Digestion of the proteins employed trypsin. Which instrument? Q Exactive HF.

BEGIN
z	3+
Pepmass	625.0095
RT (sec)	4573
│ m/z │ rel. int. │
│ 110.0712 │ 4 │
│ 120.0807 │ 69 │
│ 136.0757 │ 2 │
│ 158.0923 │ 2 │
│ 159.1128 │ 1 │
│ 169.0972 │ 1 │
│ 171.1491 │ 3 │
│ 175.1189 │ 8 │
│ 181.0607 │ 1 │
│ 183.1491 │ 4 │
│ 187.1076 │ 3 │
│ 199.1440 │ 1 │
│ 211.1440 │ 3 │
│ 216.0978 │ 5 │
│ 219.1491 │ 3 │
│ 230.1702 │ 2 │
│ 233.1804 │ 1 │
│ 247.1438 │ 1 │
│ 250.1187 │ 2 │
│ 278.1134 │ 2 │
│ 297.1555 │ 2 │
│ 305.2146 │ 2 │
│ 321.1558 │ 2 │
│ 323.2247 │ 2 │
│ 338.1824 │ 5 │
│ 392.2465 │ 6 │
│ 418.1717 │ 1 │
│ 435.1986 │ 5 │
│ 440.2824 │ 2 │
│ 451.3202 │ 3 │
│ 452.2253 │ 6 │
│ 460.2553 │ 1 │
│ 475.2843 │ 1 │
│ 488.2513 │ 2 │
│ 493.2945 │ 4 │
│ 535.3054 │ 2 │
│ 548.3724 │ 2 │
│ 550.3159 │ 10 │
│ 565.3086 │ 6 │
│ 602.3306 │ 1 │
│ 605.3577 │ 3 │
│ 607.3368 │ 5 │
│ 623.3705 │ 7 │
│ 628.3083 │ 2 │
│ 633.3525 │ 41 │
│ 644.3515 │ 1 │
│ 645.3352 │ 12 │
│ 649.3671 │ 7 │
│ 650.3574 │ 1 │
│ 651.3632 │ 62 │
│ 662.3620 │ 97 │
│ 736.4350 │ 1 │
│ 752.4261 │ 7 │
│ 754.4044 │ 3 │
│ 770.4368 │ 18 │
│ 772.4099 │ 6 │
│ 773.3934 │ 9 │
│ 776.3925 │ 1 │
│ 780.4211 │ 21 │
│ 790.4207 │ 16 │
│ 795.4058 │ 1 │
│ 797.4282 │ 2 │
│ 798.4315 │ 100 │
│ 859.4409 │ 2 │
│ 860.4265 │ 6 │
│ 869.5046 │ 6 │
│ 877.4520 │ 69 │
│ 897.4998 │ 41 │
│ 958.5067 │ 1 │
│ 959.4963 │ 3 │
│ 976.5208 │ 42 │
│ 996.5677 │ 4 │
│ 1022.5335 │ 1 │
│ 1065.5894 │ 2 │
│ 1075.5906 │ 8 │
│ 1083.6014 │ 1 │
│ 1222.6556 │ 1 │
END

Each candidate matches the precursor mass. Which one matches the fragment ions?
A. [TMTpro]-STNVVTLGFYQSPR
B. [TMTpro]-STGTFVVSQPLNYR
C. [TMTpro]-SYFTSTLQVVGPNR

Answer: B
Match counts for b and y ions: 4 for A, 18 for B and 2 for C.

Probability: 0.99
Assigned peaks:
mz,ion
175.12,y1 +R
338.18,y2 +Y
452.23,y3 +N
565.31,y4 +L
662.36,y5 +P
790.42,y6 +Q
877.45,y7 +S
976.52,y8 +V
1075.59,y9 +V
1222.66,y10 +F
392.25,b1 +[TMTpro]-S
493.29,b2 +T
550.32,b3 +G
651.36,b4 +T
798.43,b5 +F
897.50,b6 +V
996.57,b7 +V
1083.60,b8 +S
158.09,y1-NH3
321.16,y2-NH3
435.20,y3-NH3
645.34,y5-NH3
773.39,y6-NH3
859.44,y7-H2O
860.43,y7-NH3
958.51,y8-H2O
959.50,y8-NH3
475.28,b2-H2O
633.35,b4-H2O
780.42,b5-H2O
1065.59,b8-H2O
623.37,a4
770.44,a5
869.50,a6
159.11,int(VS-CO)
169.10,int(VS-H2O)
171.15,int(VV-CO)
183.15,int(PL-CO)
187.11,int(VS)
199.14,int(VV)
211.14,int(PL)
216.10,int(SQ)
219.15,int(FV-CO)
247.14,int(FV)
250.12,int(NY-CO)
278.11,int(NY)
488.25,int(PLNY)
120.08,imm(F)
136.08,imm(Y)
305.21,cleaved tag